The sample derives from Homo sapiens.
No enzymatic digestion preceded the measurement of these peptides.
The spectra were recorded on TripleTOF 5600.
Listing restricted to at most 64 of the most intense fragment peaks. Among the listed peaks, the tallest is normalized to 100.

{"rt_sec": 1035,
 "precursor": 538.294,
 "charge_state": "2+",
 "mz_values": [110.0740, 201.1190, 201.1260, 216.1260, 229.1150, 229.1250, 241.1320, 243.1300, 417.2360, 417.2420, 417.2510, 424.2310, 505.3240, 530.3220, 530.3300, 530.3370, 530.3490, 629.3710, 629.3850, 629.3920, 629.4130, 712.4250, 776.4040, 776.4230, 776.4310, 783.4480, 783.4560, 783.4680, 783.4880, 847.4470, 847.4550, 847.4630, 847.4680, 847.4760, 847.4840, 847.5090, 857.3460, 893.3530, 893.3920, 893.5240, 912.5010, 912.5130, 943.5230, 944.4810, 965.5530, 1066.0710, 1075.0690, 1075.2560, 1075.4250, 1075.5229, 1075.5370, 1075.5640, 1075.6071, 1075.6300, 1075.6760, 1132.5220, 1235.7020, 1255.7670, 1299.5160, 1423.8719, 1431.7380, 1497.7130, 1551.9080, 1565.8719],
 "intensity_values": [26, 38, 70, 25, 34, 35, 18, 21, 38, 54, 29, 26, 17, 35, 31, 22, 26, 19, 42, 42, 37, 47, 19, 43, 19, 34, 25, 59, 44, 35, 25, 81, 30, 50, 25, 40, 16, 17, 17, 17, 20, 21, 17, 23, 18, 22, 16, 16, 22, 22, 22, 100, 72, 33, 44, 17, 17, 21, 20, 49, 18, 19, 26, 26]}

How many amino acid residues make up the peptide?
9 residues in total.

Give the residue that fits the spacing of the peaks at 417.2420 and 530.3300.
Gap of 113.0880 observed, consistent with residue mass 113.0841 for leucine or isoleucine (L/I).

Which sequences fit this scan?
VEAM(ox)VIREL
Confidence: confident

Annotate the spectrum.
201.1260 [a2], 229.1150 [b2], 243.1300 [y2-H2O], 417.2420 [y3], 424.2310 [y7^2], 530.3300 [y4], 629.3920 [y5], 712.4250 [y6-CH4SO], 776.4310 [y6], 783.4680 [y7-CH4SO], 847.4680 [y7], 912.5130 [y8-CH4SO], 944.4810 [b8]

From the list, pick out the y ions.
y3, y4, y5, y6 and y7.

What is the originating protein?
Cytoplasmic dynein 2 intermediate chain 2 (DYNC2I2, Q96EX3), residues 115 to 123.